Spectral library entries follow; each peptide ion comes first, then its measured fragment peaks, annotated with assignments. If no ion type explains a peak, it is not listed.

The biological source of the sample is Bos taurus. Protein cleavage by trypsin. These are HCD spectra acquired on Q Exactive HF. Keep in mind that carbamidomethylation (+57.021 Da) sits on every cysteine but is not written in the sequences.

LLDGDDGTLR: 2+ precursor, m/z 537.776
m/z:175.119 relInt:22.80 id:y1 / m/z:199.180 relInt:73.63 id:a2 / m/z:227.175 relInt:19.60 id:b2 / m/z:446.271 relInt:16.64 id:y4 / m/z:676.327 relInt:7.59 id:y6 / m/z:733.344 relInt:26.34 id:y7 / m/z:848.373 relInt:100.00 id:y8 / m/z:961.457 relInt:19.51 id:y9
Estimated confidence: confident

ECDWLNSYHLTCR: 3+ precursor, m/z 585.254
m/z:159.092 relInt:100.00 id:Imm-W / m/z:175.119 relInt:33.01 id:y1 / m/z:272.071 relInt:46.94 id:b2-H2O / m/z:343.674 relInt:34.02 id:y5++ / m/z:387.099 relInt:42.83 id:b3-H2O / m/z:436.199 relInt:42.52 id:y3 / m/z:468.722 relInt:20.24 id:y7++ / m/z:517.231 relInt:18.43 id:y8-NH3++ /
m/z:525.739 relInt:69.20 id:y8++ / m/z:549.284 relInt:51.54 id:y4 / m/z:582.284 relInt:94.27 id:y9++ / m/z:675.320 relInt:23.71 id:y10++ / m/z:675.825 relInt:28.15 id:y10++ M+1 / m/z:686.338 relInt:52.41 id:y5 / m/z:732.837 relInt:45.02 id:y11++ / m/z:849.405 relInt:30.99 id:y6 /
m/z:936.437 relInt:24.43 id:y7 / m/z:1050.481 relInt:41.67 id:y8
Estimated confidence: confident